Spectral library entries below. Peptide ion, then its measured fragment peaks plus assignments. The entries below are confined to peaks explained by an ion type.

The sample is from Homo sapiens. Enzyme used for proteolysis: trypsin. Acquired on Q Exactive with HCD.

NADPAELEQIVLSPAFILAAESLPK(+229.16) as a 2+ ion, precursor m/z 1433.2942
101.071 <26> "Imm-Q"; 120.081 <27> "Imm-F";
169.061 <45> "b2-NH3"; 186.087 <118> "b2";
230.170 <154> "whole tag"; 256.129 <32> "internal SPA";
284.124 <72> "internal ADP"; 298.139 <491> "internal PAE";
301.114 <58> "b3"; 314.171 <30> "internal AEL";
316.165 <126> "internal PAF"; 353.182 <54> "internal LEQ-H2O";
371.192 <115> "internal LEQ"; 376.275 <118> "y1";
403.197 <34> "internal SPAF"; 411.223 <196> "internal PAEL";
413.166 <75> "internal DPAE"; 429.249 <84> "internal PAFI";
469.204 <33> "b5"; 473.328 <999> "y2";
484.277 <26> "internal LEQI"; 540.266 <134> "internal PAELE";
542.334 <43> "internal PAFIL"; 581.219 <40> "b6-NH3";
586.412 <73> "y3"; 598.246 <99> "b6";
613.370 <47> "internal PAFILA"; 668.324 <129> "internal PAELEQ";
673.444 <104> "y4"; 694.303 <29> "b7-NH3";
711.330 <93> "b7"; 802.486 <62> "y5";
840.373 <53> "b8"; 873.525 <56> "y6";
944.560 <35> "y7"; 1057.641 <31> "y8"
Confidence in the match: 0.99